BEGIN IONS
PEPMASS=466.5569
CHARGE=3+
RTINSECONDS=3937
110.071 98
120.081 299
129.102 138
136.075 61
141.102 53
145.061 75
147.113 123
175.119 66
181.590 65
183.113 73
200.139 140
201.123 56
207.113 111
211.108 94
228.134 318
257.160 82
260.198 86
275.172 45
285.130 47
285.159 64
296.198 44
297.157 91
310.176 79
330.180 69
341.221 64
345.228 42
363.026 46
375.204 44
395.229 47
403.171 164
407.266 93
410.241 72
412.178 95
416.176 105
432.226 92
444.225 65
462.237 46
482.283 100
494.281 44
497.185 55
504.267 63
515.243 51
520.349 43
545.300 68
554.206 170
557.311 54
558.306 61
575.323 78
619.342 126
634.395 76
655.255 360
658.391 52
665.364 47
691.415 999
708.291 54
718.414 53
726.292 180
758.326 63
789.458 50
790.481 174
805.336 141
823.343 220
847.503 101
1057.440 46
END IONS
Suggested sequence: LNISFPATGC(cys)QK (confidence 0.90)
Modifications: cysteinylation on C10
Formula: C59H96N16O19S2
Precursor error: +0.7 ppm
Bond coverage: 9 of 11
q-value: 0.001
Peak annotations:
- 120.08: imm(F)
- 129.10: y1-H2O
- 147.11: y1
- 183.11: int IS-H2O
- 200.14: a2
- 201.12: int IS
- 211.11: b2-NH3
- 228.13: b2
- 257.16: y2-H2O
- 275.17: y2
- 341.22: b3
- 403.17: y7-H2O++
- 410.24: b4-H2O
- 412.18: y7++
- 462.24: int NISF
- 497.19: y3
- 554.21: y4
- 557.31: b5-H2O
- 575.32: b5
- 655.26: y5
- 726.29: y6
- 805.34: y7-H2O
- 823.34: y7
- 1057.44: y9

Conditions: The sample derives from Homo sapiens. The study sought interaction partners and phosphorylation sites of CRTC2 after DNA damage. Sample conditions: strain: HCCLM3; material: cells; treatment: ionizing irradiation; extract: CRTC2 pull-down, tryptic digest. The enzyme used for digestion was trypsin. Instrument: Orbitrap Eclipse; fragmentation: HCD.